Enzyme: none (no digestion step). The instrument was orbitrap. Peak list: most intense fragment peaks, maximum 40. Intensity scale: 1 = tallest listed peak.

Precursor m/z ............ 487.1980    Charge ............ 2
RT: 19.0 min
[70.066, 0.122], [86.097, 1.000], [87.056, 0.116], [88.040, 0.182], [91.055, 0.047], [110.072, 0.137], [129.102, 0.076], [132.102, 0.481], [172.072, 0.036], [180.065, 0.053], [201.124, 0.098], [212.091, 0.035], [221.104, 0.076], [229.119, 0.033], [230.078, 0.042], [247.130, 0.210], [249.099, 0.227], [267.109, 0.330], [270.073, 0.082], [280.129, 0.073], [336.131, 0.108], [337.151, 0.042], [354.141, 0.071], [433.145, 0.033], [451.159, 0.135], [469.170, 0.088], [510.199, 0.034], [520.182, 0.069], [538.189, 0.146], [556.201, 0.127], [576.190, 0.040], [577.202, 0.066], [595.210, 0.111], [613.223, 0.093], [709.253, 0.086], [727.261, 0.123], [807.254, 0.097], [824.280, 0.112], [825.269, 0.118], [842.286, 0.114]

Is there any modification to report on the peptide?
No, nothing to report.

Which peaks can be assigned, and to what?
86.097	immonium L/I
87.056	immonium N
88.040	immonium D
110.072	immonium H
132.102	y1
172.072	internal-GN
229.119	y2-H2O
230.078	internal-ND
247.130	y2
249.099	b2-H2O
267.109	b2
336.131	b3-H2O
354.141	b3
451.159	b4-H2O
469.170	b4
538.189	b5-H2O
556.201	b5
595.210	b6-H2O
613.223	b6
709.253	b7-H2O
727.261	b7
824.280	b8-H2O
825.269	b8-NH3
842.286	b8

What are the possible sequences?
{"EHSDSGNDL": "99%"}

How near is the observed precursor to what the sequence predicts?
The error is +3.1 ppm, given a calculated m/z of 487.1965.

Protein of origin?
Claspin (CLSPN, Q9HAW4), residues 1016 to 1024.

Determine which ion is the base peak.
The ion immonium L/I gives the peak at m/z 86.097; it corresponds to the immonium ion of leucine or isoleucine.

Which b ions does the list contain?
b2, b3, b4, b5, b6, b7 and b8.